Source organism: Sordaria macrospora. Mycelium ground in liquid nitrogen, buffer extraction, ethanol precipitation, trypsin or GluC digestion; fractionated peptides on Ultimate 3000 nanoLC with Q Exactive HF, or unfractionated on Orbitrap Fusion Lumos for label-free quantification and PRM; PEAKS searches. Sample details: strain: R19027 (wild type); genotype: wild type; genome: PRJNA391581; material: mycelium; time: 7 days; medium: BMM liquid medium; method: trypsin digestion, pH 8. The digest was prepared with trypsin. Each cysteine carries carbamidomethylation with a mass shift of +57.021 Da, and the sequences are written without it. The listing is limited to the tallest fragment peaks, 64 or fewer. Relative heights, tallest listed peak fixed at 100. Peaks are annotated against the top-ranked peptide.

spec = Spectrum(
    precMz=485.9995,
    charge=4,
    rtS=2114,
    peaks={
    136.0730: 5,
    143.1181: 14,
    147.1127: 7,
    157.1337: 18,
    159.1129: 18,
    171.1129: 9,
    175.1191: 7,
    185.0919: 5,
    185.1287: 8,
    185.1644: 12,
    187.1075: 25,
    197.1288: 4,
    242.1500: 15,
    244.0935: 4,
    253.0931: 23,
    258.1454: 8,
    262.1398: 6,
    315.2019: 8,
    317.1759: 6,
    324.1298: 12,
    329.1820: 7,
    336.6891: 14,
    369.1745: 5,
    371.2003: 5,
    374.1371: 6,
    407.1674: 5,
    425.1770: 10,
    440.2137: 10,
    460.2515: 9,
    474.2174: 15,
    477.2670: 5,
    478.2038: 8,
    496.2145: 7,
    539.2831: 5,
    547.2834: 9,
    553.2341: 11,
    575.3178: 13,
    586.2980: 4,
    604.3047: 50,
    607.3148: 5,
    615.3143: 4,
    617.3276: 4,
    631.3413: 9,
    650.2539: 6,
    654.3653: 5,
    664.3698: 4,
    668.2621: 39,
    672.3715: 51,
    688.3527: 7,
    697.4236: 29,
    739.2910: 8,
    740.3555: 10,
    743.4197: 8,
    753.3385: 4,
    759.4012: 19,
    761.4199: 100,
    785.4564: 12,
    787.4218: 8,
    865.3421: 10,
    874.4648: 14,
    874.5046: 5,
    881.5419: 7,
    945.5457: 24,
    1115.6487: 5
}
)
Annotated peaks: 147.1127 is y1 | 664.3698 is y5 | 761.4199 is y6 | 874.5046 is y7 | 945.5457 is y8 | 1115.6487 is y10 | 253.0931 is b2 | 324.1298 is b3 | 425.1770 is b4 | 496.2145 is b5 | 553.2341 is b6 | 668.2621 is b7 | 697.4236 is y6-64 | 881.5419 is y8-64 | 407.1674 is b4-18 | 478.2038 is b5-18 | 650.2539 is b7-18 | 865.3421 is b10-18 | 242.1500 is internal GIA | 244.0935 is internal AGD | 258.1454 is internal SGI | 329.1820 is internal ASGI | 374.1371 is internal PM[Oxidation]E | 615.3143 is internal PM[Oxidation]EIK
Rank 1: DHATAGDASGIALPM[Oxidation]EIKK
Estimated confidence: confident
Modifications: oxidation on M15
Error: +0.8 ppm
Explained intensity: 44%
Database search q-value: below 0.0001
From protein: ECM29 protein (SMACR_01454, A0A8S8ZUE5)
Position in protein: 1806-1824
Taxon: Sordaria macrospora
Apparently also in the isolation window: SVLPPYPAK (2+), giving 187.1075 is b2 | 315.2019 is y3 | 575.3178 is y5 | 672.3715 is y6 | 785.4564 is y7